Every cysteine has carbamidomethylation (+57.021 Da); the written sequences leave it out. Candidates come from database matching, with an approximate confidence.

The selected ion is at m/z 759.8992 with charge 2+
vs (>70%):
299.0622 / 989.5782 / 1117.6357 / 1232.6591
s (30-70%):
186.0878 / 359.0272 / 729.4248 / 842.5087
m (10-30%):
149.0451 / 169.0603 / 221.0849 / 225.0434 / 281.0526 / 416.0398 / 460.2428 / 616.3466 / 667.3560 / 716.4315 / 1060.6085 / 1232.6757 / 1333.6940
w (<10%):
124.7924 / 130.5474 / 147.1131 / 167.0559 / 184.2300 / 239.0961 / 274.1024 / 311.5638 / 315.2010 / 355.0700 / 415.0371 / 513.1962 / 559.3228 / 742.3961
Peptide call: ANTDGAFLIRPSEK
How sure: 0.99
Chemical formula: C66H107N19O22; Explained intensity: 60%; Bonds covered: 10 of 13; From protein: 1-phosphatidylinositol 4,5-bisphosphate phosphodiesterase gamma (LOC113505041, A0A7E5WSW5); Measured neutral mass: 1517.784 Da; Order not fixed by the main ion series: A1-N2, P11-E13
Fragment assignments: y1 = 147.1131, y4 = 460.2428, y5 = 616.3466, y6 = 729.4248, y7 = 842.5087, y8 = 989.5782, y9 = 1060.6085, y10 = 1117.6357, y10++ = 559.3228, y11 = 1232.6591, y12 = 1333.6940, y12++ = 667.3560, b2 = 186.0878, b2-NH3 = 169.0603, b6-NH3 = 513.1962, internal-TDG = 274.1024

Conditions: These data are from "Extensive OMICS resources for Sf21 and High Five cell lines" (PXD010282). The study covers Spodoptera frugiperda and Trichoplusia ni. Sample details: strain: High Five; material: cells; extract: tryptic peptides, high pH reversed-phase prefractionated; method: MaxQuant Andromeda peak list, HCD FTMS. enzyme=trypsin. The peak lists were processed by MaxQuant, which moves fragments of known charge to their 1+ m/z.